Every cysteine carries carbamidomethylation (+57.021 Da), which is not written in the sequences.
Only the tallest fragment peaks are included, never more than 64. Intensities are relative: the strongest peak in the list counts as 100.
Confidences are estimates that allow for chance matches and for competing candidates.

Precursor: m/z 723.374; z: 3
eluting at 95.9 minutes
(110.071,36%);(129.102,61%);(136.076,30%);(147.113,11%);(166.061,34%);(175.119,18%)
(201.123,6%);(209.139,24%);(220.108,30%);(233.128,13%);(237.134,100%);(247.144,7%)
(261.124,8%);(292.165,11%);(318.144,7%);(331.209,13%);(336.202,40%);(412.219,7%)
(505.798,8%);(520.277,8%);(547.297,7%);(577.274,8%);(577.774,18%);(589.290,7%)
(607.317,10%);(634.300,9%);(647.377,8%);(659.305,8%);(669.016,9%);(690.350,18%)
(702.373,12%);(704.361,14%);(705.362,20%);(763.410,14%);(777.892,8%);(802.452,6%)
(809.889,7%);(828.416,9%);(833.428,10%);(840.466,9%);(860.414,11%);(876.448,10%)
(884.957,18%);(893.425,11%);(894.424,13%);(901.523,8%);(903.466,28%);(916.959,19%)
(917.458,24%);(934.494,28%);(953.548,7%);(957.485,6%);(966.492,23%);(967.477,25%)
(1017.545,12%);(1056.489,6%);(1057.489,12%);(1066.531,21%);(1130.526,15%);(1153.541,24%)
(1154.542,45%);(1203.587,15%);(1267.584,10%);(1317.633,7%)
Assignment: VHVLTHTLHYGM(ox)GVFEGVR (very high, 99%)
Molecular formula: C98H150N28O26S
Explained intensity: 57%
Bond coverage: 12 of 18
Precursor neutral mass: 2167.100 Da
Peak assignments:
ion	m/z
imm(H)	110.071
imm(Y)	136.076
y1	175.119
a2	209.139
b2	237.134
y3	331.209
b3	336.202
y5	607.317
y11^2	634.300
y18^3	690.350
y7	763.410
y14-CH4SO^2	777.892
y14^2	809.889
y15-CH4SO^2	828.416
y15^2	860.414
y16-CH4SO^2	884.957
y8-NH3	893.425
y8-NH3 isotope	894.424
b8	901.523
y9-CH4SO	903.466
y16^2	916.959
y16^2 isotope	917.458
y17-CH4SO^2	934.494
y17-H2O^2	957.485
y17^2	966.492
y9	967.477
y10-CH4SO	1066.531
y10	1130.526
y11-CH4SO	1203.587
y11	1267.584

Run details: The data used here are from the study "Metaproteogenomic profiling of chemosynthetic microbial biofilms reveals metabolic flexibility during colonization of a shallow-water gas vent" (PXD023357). Recorded for this sample: organism: microbial mat metagenome (Epsilon- and Gammaproteobacteria); material: filamentous microbial biofilm; setting: shallow-water marine gas vent, about 3 m depth; extract: total protein, Laemmli buffer and urea, in-gel trypsin digest; method: label-free nanoLC-MS/MS, C18, Q Exactive HF, data-dependent acquisition. enzyme=trypsin.